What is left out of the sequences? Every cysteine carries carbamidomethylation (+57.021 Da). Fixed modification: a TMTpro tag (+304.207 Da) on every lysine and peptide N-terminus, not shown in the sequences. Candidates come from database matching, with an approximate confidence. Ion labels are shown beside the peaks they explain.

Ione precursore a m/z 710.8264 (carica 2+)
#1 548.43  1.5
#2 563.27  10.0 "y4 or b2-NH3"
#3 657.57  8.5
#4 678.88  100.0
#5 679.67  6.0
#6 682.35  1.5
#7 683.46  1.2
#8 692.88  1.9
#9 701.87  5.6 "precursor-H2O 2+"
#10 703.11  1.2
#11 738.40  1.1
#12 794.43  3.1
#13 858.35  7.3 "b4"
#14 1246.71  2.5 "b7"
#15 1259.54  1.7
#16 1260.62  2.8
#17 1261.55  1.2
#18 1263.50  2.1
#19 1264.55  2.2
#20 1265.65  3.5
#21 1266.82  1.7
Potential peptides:
  M(ox)QYDWSDR, 90%
Modifications: oxidation on M1; Elemental formula: C55[13C]7H90N14[15N]2O20S; Mass error: -2.2 ppm; Bonds covered: 2 of 7; Precursor neutral mass: 1419.638 Da; Stretches of unproven order: M1-D4, W5-D7

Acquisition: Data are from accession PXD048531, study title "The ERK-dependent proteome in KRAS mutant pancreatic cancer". Organism: Homo sapiens. Experimental condition: material: cultured cells; health: pancreatic ductal adenocarcinoma (KRAS mutant); extract: total peptides (global proteome); multiplexed conditions: SCH772984 1 uM vs vehicle (DMSO), 1 h and 24 h; fraction: 16. Digestion was done with trypsin. The measurements used Orbitrap Fusion Lumos as the mass spectrometer and CID for fragmentation. Fragment m/z values are accurate only to about 0.5.